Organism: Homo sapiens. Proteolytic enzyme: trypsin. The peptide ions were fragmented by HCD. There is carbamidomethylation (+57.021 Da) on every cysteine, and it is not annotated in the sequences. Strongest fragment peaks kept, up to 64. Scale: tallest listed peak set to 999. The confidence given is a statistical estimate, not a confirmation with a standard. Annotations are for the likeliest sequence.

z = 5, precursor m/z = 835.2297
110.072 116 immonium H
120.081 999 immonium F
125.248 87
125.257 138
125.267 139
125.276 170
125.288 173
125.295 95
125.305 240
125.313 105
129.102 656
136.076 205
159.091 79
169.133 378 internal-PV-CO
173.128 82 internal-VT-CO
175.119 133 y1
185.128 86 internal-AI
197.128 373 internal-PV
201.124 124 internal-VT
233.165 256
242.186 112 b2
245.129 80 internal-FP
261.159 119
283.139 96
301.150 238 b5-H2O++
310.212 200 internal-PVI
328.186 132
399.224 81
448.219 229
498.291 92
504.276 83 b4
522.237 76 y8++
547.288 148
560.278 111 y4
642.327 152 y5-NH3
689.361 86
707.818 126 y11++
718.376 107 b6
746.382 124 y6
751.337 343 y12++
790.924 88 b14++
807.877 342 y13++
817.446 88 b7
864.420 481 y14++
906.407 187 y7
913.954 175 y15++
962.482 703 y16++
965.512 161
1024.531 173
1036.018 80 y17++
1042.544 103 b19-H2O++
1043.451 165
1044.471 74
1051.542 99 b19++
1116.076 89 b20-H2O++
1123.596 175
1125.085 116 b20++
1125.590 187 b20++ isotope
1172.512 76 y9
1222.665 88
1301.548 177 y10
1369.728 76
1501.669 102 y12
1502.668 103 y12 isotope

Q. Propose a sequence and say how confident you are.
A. IKFDDVVQAIKDHAFVTSSFPVILSIEEHCSVEQQR 0.98

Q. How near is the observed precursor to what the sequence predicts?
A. A theoretical m/z of 835.2282 puts the error at +1.7 ppm.

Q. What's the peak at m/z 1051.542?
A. m/z 1051.542 is identified as b19++, representing the first 19 residues (IKFDDVVQAIKDHAFVTSS), charge 2+.

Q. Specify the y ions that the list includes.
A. y1, y4, y6, y7, y8, y9, y10, y11, y12, y13, y14, y15, y16 and y17.